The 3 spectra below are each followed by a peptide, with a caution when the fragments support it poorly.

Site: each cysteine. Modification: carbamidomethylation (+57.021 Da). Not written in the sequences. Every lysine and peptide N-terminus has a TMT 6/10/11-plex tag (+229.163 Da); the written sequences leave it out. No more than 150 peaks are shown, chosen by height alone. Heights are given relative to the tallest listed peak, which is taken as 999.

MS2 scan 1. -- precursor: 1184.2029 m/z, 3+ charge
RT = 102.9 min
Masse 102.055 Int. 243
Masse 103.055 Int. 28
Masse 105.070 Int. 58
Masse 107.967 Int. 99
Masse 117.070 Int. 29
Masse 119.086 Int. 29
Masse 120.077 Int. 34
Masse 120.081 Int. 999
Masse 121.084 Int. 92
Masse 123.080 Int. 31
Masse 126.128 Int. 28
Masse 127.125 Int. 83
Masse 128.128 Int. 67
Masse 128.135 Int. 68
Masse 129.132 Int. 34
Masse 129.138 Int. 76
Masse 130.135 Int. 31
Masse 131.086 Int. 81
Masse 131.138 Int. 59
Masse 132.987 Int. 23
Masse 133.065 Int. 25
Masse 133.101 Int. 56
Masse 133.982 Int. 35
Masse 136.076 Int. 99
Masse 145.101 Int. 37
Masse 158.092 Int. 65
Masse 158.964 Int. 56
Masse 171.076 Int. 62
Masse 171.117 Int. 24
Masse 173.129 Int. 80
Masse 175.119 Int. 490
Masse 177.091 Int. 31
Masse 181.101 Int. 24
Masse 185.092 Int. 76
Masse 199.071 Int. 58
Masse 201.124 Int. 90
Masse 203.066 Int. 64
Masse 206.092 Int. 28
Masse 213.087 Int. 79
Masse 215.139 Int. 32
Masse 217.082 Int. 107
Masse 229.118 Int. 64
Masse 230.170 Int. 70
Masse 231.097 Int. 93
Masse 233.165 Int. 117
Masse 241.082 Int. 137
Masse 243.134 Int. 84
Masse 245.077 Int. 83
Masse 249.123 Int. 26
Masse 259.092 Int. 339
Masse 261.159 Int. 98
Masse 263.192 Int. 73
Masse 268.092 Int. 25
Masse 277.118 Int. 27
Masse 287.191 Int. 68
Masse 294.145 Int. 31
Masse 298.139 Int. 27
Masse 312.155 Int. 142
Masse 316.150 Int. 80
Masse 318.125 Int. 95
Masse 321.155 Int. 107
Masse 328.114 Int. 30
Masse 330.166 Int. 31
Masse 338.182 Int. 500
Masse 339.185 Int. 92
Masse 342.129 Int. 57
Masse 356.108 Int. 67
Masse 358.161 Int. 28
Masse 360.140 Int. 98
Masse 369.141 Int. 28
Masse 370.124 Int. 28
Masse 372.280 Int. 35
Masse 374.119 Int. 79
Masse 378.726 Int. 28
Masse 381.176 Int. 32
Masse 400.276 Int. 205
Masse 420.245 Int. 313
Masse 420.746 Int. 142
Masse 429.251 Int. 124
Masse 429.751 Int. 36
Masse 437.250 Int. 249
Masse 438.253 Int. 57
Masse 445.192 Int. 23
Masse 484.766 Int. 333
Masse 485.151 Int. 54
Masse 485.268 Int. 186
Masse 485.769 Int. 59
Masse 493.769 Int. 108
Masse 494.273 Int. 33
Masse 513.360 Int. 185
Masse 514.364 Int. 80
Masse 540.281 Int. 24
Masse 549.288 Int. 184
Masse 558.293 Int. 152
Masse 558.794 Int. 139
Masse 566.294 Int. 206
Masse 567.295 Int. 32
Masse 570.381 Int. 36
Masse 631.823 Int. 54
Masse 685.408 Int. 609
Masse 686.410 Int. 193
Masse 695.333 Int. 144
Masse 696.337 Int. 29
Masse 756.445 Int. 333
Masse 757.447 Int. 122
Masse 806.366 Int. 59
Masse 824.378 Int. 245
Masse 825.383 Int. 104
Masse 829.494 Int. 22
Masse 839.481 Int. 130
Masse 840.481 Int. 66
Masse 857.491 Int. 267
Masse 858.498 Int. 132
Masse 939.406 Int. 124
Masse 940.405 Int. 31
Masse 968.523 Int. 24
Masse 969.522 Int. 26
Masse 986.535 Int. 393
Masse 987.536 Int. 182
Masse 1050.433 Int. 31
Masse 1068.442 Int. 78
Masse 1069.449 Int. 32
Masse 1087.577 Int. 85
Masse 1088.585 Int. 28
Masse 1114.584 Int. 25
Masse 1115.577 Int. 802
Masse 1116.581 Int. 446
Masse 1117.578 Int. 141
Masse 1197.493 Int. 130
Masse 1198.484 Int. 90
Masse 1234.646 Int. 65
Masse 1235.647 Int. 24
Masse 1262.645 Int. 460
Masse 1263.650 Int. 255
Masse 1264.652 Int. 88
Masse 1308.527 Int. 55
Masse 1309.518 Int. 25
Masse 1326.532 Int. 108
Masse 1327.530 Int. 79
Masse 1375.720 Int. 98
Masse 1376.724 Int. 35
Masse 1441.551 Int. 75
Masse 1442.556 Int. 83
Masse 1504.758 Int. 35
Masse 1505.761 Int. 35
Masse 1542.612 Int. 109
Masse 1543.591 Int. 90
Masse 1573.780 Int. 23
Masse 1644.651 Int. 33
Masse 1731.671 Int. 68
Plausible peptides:
  GLLGDATEEFIESLDSTTDEEEDEEEVYR isolated at M+1 (confidence 99%)
Monoisotopic mass: 3548.5893 Da; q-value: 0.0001; Protein: E3 ubiquitin-protein ligase UBR4 (Ubr4, A2AN08); Position in protein: 4443-4471; Measured neutral mass: 3549.587 Da (M+1 peak)
Peak labels: immonium F 120.081 | b9 1115.577 | b5 685.408 | y2 338.182 | y1 175.119 | b10 1262.645 | b9 iso1 1116.581 | b8 986.535 | EE internal 259.092 | b6 756.445 | b7 857.491 | b10 iso1 1263.650 | y3 437.250 | y6 824.378 | immonium E 102.055 | y4 566.294 | b2 400.276 | b5 iso1 686.410 | b3 513.360 | b8 iso1 987.536 | y5 695.333 | IES-H2O internal 312.155 | b9 iso2 1117.578 | EE-H2O internal 241.082 | b7 iso1 858.498 | b7-H2O 839.481 | y9 1197.493 | y7 939.406 | b6 iso1 757.447 | FI-CO internal 233.165 | y12 1542.612 | y10 1326.532 | ES internal 217.082 | y2-NH3 321.155 | y6 iso1 825.383 | immonium Y 136.076 | b11 1375.720 | FI internal 261.159 | TEE internal 360.140 | TE internal 231.097 | y2 iso1 339.185 | immonium F iso1 121.084 | SL internal 201.124 | b10 iso2 1264.652 | a9 1087.577 | IE internal 243.134 | DE internal 245.077 | y11 iso1 1442.556 | reporter 127.125 | SL-CO internal 173.129 | SLD internal 316.150 | b3 iso1 514.364 | y10 iso1 1327.530 | TE-H2O internal 213.087 | DEE internal 374.119 | y8 1068.442 | reporter 129.138 | y11 1441.551 | tag ion 230.170 | reporter 128.135 | b1 287.191 | DEE-H2O internal 356.108 | reporter 128.128 | b7-H2O iso1 840.481 | a10 1234.646 | y1-NH3 158.092 | DS internal 203.066 | LD internal 229.118 | y6-H2O 806.366 | reporter 131.138 | ES-H2O internal 199.071 | y3 iso1 438.253 | TEE-H2O internal 342.129 | y10-H2O 1308.527 | b4 570.381 | a2 372.280 | b11 iso1 1376.724 | reporter 129.132 | IE-CO internal 215.139 | y8 iso1 1069.449 | y4 iso1 567.295 | y8-H2O 1050.433 | reporter 130.135 | IES internal 330.166 | y7 iso1 940.405 | y5 iso1 696.337 | reporter 126.128 | a9 iso1 1088.585 | EEV internal 358.161 | SLD-H2O internal 298.139 | EF internal 277.118 | b8-H2O iso1 969.522 | EF-CO internal 249.123 | b8-H2O 968.523 | a10 iso1 1235.647 | b13-H2O 1573.780 | ESLD internal 445.192 | a7 829.494

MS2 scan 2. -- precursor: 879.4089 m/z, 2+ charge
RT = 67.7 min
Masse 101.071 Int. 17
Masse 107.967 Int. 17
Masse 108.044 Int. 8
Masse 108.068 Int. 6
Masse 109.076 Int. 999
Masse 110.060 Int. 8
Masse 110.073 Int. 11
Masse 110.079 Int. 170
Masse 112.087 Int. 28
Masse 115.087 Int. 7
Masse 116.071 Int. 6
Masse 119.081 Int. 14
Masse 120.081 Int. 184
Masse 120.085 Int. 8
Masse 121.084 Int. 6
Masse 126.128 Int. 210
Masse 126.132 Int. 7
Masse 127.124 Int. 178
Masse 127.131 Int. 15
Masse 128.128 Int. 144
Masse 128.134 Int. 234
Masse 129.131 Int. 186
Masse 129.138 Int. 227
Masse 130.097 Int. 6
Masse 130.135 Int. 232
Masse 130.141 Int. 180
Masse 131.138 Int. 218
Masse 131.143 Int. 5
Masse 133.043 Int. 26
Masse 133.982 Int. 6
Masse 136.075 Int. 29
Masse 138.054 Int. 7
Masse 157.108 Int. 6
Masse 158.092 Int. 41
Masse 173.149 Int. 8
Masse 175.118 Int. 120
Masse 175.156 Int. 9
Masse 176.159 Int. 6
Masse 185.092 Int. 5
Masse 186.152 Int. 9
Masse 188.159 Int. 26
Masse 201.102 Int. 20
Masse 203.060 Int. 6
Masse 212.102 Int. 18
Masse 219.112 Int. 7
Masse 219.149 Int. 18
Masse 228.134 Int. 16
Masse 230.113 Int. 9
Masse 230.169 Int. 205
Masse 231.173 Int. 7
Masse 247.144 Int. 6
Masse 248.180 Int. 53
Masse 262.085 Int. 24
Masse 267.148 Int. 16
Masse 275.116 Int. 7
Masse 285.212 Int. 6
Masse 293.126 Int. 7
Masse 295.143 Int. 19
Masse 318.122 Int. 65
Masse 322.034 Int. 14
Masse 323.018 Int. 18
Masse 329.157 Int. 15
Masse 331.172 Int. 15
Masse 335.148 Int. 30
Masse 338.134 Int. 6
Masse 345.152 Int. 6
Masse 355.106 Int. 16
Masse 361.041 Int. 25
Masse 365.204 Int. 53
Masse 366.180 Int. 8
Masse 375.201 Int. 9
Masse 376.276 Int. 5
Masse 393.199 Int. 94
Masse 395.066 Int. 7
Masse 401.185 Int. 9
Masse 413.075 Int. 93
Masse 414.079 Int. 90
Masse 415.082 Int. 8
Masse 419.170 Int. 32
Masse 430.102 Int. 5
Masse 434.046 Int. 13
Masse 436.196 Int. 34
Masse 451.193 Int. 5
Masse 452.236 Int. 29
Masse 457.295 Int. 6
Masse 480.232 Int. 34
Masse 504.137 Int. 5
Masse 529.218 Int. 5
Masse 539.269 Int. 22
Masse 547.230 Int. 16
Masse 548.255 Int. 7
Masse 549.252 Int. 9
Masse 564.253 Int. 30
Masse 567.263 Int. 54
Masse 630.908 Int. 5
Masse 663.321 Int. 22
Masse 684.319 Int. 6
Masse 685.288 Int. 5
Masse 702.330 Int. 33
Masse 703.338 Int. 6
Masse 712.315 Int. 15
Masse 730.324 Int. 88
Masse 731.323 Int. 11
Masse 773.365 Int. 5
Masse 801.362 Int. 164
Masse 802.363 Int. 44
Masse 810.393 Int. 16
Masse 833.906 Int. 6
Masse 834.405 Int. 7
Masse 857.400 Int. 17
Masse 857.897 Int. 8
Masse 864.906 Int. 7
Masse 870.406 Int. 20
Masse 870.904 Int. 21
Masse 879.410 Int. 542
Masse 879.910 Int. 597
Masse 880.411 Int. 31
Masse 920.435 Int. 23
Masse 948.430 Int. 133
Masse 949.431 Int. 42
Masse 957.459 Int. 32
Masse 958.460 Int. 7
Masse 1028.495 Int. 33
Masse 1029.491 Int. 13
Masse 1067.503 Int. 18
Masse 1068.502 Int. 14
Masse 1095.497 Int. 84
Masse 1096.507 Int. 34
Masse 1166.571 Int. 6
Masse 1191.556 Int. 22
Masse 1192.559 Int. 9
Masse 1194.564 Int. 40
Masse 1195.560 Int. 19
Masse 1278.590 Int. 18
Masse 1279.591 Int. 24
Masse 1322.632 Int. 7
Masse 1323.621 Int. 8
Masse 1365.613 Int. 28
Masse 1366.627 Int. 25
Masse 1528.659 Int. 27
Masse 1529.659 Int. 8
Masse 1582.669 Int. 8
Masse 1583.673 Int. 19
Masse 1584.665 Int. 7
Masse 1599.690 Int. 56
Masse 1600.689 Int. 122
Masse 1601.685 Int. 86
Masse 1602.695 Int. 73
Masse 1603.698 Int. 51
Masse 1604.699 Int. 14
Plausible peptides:
  M[Dioxidation]SSYAFFVQTCR (confidence 90%)
Monoisotopic mass: 1756.8116 Da; Error: -4.7 ppm; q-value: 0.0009; Measured neutral mass: 1756.803 Da
Peak labels: parent++ iso1 879.910 | parent++ 879.410 | reporter 128.134 | reporter 130.135 | reporter 129.138 | reporter 131.138 | reporter 126.128 | tag ion 230.169 | reporter 129.131 | immonium F 120.081 | reporter 130.141 | reporter 127.124 | b5 801.362 | reporter 128.128 | b6 948.430 | y1 175.118 | b1 393.199 | b4 730.324 | b7 1095.497 | y2-NH3 318.122 | b3 567.263 | a1 365.204 | b5 iso1 802.363 | b6 iso1 949.431 | y1-NH3 158.092 | b8 1194.564 | b7 iso1 1096.507 | b2 480.232 | y3 436.196 | a4 702.330 | y8 1028.495 | y3-NH3 419.170 | y7 957.459 | parent++ iso2 880.411 | y4 564.253 | y2 335.148 | a2 452.236 | immonium Y 136.075 | immonium R-NH3 112.087 | y11 1365.613 | immonium C(cam) 133.043 | y11 iso1 1366.627 | TC internal 262.085 | y10 iso1 1279.591 | a6 920.435 | y5 663.321 | y9 1191.556 | a3 539.269 | parent-H2O++ iso1 870.904 | parent-H2O++ 870.406 | b8 iso1 1195.560 | FF internal 295.143 | a7 1067.503 | y10 1278.590 | FV-CO internal 219.149 | QT-H2O internal 212.102 | immonium Q 101.071 | y6 810.393 | FF-CO internal 267.148 | y4-NH3 547.230 | VQ internal 228.134 | reporter 127.131 | b4-H2O 712.315 | a7 iso1 1068.502 | y8 iso1 1029.491 | b4 iso1 731.323 | QT internal 230.113 | y9 iso1 1192.559 | b3-H2O 549.252 | FVQ internal 375.201 | AFF internal 366.180 | tag ion iso1 231.173 | reporter 126.132 | y7 iso1 958.460 | b9 1322.632 | AF internal 219.112 | FV internal 247.144 | y1-H2O 157.108 | a8 1166.571 | a4 iso1 703.338 | SSY internal 338.134 | immonium F iso1 121.084 | reporter 131.143 | a5 773.365

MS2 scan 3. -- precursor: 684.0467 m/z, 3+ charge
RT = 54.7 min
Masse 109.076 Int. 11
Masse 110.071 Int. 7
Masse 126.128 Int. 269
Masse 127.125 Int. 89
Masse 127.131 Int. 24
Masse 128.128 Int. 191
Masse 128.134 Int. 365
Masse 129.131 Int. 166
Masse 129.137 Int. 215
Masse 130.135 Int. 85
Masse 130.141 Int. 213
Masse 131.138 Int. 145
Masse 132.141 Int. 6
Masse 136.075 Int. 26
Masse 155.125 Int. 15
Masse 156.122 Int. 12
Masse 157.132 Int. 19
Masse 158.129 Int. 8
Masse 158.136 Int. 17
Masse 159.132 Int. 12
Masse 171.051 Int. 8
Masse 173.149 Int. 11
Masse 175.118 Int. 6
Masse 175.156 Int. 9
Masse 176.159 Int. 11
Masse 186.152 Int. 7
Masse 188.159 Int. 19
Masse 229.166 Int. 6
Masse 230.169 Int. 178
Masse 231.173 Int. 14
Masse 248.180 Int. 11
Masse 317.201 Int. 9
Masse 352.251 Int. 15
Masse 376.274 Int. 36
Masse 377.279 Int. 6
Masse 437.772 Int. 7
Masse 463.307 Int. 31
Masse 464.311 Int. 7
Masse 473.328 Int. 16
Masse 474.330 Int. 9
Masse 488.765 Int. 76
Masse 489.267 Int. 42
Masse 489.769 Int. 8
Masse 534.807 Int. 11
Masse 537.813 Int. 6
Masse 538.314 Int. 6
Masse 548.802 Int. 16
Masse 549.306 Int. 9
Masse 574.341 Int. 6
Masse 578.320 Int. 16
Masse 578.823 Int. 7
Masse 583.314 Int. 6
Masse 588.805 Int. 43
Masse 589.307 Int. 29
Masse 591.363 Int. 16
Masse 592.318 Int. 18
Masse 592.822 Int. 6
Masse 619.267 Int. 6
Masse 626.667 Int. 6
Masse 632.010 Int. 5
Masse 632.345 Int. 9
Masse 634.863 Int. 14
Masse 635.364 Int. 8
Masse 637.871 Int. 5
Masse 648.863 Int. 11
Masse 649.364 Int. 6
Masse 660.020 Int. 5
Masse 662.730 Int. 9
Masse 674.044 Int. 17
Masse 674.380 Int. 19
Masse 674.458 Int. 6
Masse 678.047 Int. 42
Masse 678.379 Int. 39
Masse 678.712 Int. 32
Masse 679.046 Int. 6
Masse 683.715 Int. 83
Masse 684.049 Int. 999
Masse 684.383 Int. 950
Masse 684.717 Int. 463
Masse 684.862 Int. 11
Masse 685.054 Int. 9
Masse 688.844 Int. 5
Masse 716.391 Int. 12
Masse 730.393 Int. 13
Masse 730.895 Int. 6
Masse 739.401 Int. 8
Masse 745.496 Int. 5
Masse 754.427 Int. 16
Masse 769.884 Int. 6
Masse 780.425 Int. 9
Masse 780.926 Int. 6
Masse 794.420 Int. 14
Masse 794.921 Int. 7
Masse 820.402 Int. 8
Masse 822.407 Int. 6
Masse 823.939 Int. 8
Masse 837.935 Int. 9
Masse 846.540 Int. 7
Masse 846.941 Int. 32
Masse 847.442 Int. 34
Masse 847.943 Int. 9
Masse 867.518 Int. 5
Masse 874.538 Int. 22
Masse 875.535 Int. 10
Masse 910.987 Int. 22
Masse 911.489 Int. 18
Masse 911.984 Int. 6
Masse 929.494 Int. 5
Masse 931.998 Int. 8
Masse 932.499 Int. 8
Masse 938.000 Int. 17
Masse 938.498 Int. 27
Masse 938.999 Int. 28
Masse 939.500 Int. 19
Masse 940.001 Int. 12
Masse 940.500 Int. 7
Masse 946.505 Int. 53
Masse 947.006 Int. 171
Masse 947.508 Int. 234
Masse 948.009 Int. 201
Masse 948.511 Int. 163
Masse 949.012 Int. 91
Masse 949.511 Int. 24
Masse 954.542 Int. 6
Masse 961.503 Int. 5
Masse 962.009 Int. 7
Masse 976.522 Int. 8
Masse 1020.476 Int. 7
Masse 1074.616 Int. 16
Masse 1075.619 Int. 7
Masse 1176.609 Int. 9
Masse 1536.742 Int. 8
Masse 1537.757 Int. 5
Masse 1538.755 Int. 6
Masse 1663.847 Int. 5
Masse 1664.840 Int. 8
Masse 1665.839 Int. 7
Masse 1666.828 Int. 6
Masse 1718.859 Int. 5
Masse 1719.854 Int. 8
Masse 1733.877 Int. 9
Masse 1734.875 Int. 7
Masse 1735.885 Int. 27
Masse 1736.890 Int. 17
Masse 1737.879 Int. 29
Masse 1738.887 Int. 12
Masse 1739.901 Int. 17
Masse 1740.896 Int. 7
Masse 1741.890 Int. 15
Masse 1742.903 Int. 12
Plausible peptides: unidentified
Measured neutral mass: 2049.118 Da

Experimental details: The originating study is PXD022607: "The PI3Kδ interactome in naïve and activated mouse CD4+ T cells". The biological source of the sample is Mus musculus. The sample: material: CD4+ T cell blasts; extract: streptavidin affinity purification; mixed: p110δ-AviTag vs control pull-down, unstimulated vs TCR-stimulated. Digested with trypsin. Spectra were acquired by HCD fragmentation; the instrument was Q Exactive Plus.